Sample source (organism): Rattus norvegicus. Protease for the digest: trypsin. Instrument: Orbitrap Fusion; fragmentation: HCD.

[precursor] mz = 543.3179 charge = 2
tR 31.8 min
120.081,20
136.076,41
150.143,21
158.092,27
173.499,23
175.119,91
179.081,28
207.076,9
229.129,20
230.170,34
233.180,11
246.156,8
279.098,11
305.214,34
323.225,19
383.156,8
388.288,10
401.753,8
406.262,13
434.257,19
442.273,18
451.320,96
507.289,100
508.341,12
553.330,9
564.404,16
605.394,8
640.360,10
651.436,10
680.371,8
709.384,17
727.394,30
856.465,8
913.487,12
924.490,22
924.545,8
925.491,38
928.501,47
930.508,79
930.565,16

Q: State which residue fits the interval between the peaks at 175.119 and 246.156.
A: The spacing of 71.037 matches alanine (A), whose residue mass is 71.037.

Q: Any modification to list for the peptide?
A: The answer is yes: a TMTpro tag on the N-terminus.

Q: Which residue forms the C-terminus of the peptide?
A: Arginine (R)

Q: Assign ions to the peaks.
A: y_1 (175.119) | y_2 (246.156) | y_6 (680.371) | b_1 (406.262) | b_2 (553.330) | b_3 (640.360) | b_4 (727.394) | y_1-NH3 (158.092) | y_2-NH3 (229.129) | b_4-H2O (709.384) | F immonium (120.081) | intact tag (305.214)

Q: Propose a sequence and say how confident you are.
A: (tmtpro)-TFSSIAR
Probability correct: 0.99
Could also be: none close